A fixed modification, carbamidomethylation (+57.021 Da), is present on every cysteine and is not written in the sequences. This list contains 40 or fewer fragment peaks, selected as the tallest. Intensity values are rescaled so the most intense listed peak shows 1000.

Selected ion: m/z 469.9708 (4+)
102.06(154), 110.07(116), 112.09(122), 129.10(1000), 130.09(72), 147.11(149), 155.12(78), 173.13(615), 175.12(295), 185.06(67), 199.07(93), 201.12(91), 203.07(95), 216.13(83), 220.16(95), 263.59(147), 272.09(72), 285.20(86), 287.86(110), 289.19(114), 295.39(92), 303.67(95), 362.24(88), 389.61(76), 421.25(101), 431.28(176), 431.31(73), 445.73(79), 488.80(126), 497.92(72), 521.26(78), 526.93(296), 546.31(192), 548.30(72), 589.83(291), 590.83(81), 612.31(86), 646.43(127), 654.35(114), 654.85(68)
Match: unassigned
Observed mass: 1875.854 Da

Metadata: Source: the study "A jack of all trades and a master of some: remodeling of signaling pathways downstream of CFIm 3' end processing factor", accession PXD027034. Species sampled: Homo sapiens. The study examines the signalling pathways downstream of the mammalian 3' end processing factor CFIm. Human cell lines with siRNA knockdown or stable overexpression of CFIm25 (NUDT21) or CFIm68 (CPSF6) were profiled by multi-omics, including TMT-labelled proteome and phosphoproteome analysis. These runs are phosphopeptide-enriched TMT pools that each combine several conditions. Conditions of this sample: material: cultured cells (cell line). Source instrument: Q Exactive HF. MS2 resolution: low (0.5 m/z tolerance).